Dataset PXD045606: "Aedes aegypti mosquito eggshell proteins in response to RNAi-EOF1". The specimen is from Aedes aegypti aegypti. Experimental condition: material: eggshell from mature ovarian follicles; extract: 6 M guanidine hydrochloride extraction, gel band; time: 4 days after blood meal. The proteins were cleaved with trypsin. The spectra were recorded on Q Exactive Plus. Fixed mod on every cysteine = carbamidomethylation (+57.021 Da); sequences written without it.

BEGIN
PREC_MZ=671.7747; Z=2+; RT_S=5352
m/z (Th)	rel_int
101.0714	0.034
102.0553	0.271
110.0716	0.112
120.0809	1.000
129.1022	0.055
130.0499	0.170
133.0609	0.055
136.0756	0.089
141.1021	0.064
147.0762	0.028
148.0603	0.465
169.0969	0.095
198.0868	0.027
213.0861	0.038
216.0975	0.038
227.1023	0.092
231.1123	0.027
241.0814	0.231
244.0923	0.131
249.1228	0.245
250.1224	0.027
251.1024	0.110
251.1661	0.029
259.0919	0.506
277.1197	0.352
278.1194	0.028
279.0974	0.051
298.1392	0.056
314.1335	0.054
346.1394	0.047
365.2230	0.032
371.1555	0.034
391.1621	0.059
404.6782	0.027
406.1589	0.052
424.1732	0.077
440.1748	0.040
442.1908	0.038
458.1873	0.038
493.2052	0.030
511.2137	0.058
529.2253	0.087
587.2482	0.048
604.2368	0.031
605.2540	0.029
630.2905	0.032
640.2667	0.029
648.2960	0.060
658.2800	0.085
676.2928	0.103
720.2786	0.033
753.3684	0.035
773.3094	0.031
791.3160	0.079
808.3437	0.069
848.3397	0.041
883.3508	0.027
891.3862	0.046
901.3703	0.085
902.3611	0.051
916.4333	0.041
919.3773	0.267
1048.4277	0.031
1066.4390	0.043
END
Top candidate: APESGSFDQFEE
Estimated confidence: almost certain
Next best: n/a
Modified residues: none | Bond coverage: 9 of 11 | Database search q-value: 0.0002 | Residues the ladder does not order: A1-P2, S4-G5
Ion assignments:
101.0714: immonium Q
102.0553: immonium E
120.0809: immonium F
130.0499: y1-H2O+
141.1021: a2+
148.0603: y1+
169.0969: b2+
216.0975: int(DQ-CO)
227.1023: int(PE)
244.0923: int(DQ)
249.1228: int(FE-CO)
259.0919: y2-H2O+
277.1197: int(FE)
298.1392: b3+
314.1335: int(PES)
371.1555: int(PESG)
391.1621: int(FDQ)
406.1589: y3-H2O+
424.1732: y3+
442.1908: b5+
458.1873: int(PESGS)
511.2137: b6-H2O+
529.2253: b6+
605.2540: int(PESGSF)
648.2960: a7+
658.2800: b7-H2O+
676.2928: b7+
773.3094: b8-H2O+
791.3160: b8+
883.3508: y7-H2O+
891.3862: a9+
902.3611: b9-NH3+
919.3773: b9+
1048.4277: b10-H2O+
1066.4390: b10+